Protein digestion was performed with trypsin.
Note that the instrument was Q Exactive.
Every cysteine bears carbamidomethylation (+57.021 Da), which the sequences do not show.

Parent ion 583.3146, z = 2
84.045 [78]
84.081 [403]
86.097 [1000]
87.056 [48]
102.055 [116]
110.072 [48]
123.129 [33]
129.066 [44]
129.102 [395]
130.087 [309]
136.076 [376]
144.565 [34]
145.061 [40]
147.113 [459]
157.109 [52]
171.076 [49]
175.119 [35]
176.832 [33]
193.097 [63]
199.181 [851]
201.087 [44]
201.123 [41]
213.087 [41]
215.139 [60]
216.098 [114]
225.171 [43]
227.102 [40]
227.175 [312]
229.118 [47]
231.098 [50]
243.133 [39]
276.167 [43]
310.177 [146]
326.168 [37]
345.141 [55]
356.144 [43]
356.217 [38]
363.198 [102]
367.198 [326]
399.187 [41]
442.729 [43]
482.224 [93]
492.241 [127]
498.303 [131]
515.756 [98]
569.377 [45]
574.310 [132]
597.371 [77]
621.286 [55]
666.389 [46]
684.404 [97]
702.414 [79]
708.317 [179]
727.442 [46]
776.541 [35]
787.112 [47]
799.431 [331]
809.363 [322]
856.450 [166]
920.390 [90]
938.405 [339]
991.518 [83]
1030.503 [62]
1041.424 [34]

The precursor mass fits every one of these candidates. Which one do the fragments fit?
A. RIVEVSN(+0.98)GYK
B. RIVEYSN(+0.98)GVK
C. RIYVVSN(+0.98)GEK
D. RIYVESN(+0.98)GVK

A. Matches (b and y ions) = 10 for A, 3 for B, 1 for C and 1 for D.

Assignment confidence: almost certain
Annotated peaks: 84.045: immonium E-H2O; 84.081: immonium K-NH3; 86.097: immonium L/I; 102.055: immonium E; 129.102: y1-H2O+; 130.087: y1-NH3+; 136.076: immonium Y; 147.113: y1+; 201.123: VE-CO internal; 229.118: VE internal; 310.177: y2+; 367.198: y3+; 399.187: y7++; 482.224: y4+; 498.303: b4+; 569.377: a5+; 574.310: precursor-H2O++; 597.371: b5+; 666.389: b6-H2O+; 684.404: b6+; 799.431: b7+; 856.450: b8+; 991.518: y9-H2O+